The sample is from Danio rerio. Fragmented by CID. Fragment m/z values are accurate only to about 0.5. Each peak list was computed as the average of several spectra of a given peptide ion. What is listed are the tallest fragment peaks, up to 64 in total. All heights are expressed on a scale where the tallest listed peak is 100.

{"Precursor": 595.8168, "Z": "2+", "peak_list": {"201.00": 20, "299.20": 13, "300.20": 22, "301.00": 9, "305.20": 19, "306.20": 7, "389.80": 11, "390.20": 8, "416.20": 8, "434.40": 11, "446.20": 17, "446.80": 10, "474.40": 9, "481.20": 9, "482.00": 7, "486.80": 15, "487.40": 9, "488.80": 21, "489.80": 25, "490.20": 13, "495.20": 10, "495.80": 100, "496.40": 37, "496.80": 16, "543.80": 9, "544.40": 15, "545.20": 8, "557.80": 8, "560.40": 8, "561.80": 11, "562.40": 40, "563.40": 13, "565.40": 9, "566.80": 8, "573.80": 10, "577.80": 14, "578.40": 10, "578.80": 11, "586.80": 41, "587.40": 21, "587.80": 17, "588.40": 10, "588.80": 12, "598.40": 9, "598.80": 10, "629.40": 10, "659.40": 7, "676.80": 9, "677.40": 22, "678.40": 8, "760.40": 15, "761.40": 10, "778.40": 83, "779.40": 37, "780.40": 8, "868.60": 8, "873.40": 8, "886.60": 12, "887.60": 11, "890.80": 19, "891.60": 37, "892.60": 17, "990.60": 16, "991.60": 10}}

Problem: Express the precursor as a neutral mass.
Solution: That works out to 1189.619 Da: (m/z − 1.00728) × 2.

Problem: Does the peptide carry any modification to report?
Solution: Negative.

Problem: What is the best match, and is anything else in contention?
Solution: {"AEVITDKETGK": "99%"}

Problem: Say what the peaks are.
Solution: 495.80 y9^2; 778.40 y7; 586.80 precursor-H2O^2; 562.40 y5; 891.60 y8; 779.40 y7 M+1; 300.20 b3; 677.40 y6; 201.00 b2; 305.20 y3; 892.60 y8 M+1; 990.60 y9; 760.40 y7-H2O; 544.40 y5-H2O; 563.40 y5 M+1; 886.60 b8; 389.80 y7^2; 434.40 y4; 629.40 b6; 991.60 y9 M+1; 560.40 y10^2; 678.40 y6 M+1; 873.40 y8-H2O; 659.40 y6-H2O

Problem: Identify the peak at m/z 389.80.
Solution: m/z: 389.80 | Ion: y7^2 | Description: the last 7 residues (TDKETGK), charge 2+

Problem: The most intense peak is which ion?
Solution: m/z 495.80: y9^2, the last 9 residues (VITDKETGK), charge 2+.

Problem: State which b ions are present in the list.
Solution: b2, b3, b6 and b8.